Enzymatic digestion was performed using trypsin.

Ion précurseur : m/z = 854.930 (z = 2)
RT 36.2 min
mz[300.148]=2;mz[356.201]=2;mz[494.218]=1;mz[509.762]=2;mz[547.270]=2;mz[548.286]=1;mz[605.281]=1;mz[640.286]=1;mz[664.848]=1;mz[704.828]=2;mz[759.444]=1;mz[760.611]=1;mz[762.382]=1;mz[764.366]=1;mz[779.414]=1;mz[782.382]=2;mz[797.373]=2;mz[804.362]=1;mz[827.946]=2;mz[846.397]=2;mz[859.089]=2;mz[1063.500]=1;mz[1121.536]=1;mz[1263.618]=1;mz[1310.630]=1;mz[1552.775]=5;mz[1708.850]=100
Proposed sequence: VGPEQEYFIVDREK
How sure: 75%
Competing matches: -
Precursor neutral mass: 1707.845 Da
Peaks accounted for: y6 at 759.444; y12 at 1552.775; b6 at 640.286; b9 at 1063.500; b5-NH3 at 494.218; parent at 1708.850